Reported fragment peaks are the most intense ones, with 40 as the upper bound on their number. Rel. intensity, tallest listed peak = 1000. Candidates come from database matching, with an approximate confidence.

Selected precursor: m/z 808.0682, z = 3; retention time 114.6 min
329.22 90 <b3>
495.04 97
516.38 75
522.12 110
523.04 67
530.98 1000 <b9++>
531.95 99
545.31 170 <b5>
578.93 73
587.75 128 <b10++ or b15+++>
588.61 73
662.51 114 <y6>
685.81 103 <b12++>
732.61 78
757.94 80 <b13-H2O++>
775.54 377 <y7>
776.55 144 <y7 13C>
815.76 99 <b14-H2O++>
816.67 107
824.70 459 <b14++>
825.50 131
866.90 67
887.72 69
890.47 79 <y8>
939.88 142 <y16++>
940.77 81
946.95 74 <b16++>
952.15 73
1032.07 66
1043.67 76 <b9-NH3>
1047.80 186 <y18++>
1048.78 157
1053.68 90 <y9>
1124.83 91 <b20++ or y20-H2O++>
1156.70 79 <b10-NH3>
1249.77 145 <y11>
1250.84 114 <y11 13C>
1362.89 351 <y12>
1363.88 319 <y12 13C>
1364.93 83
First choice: RGDTDRMLDLPVYDLMTSPAR
Match confidence: confident
Mods: none
Mass error: +1.9 ppm
Backbone bonds with an ion: 9 of 20
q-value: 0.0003
Precursor neutral mass: 2421.183 Da

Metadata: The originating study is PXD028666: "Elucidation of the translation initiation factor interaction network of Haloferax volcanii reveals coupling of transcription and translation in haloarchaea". The analysed material came from Haloferax volcanii. Conditions of this sample: material: cytoplasmic extract, nickel affinity eluate; extract: His6-tag co-affinity isolation, tryptic digest. Peptides were generated by digestion with trypsin. Instrument: LTQ Orbitrap Velos (fragmentation by CID). Fragment tolerance: 0.5 m/z.